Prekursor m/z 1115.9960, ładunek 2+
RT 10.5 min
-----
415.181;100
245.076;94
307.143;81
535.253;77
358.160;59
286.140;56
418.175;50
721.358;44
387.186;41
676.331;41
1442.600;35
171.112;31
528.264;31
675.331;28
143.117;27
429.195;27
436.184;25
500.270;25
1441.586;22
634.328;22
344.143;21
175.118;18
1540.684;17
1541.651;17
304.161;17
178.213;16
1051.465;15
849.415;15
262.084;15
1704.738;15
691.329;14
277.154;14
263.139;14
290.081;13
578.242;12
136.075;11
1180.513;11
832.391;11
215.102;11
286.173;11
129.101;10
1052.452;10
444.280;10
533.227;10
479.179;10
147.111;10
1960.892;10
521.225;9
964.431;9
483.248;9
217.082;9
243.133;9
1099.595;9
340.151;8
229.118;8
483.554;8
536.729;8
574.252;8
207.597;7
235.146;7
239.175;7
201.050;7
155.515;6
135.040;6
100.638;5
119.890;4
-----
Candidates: {"AVDEIYVTC(cam)ESDQSVVEC(cam)K": "99%"}
Chemical formula: C92H147N23O37S2 | Calculated monoisotopic mass: 2229.9770 Da | Share of listed intensity explained: 77% | Bonds covered: 16 of 18 | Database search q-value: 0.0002 | Measured neutral mass: 2229.977 Da | Residues the ladder does not order: A1-V2, T8-C9
Fragment annotation: 129.101 (y1-H2O), 136.075 (imm Y), 143.117 (a2), 147.111 (y1), 171.112 (b2), 215.102 (int(VD)), 217.082 (int(ES)), 229.118 (int(VE)), 243.133 (int(EI)), 245.076 (int(DE)), 262.084 (int(TC(cam))), 263.139 (int(YV)), 277.154 (int(IY)), 286.140 (b3), 286.173 (int(SVV)), 290.081 (int(C(cam)E)), 307.143 (y2), 340.151 (int(DEI-H2O)), 344.143 (int(VDE)), 358.160 (int(DEI)), 387.186 (a4), 415.181 (b4), 418.175 (y3-H2O), 436.184 (y3), 500.270 (a5), 521.225 (int(DEIY)), 528.264 (b5), 535.253 (y4), 634.328 (y5), 691.329 (b6), 721.358 (y6), 832.391 (y7-NH3), 849.415 (y7), 964.431 (y8), 1051.465 (b9), 1180.513 (b10), 1441.586 (y12), 1442.600 (y12+i), 1540.684 (y13)

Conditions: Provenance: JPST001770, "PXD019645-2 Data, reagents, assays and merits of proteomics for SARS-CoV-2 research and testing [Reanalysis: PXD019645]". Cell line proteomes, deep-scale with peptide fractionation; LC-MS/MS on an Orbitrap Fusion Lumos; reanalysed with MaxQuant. The enzyme used for digestion was trypsin. Run on Orbitrap Fusion Lumos.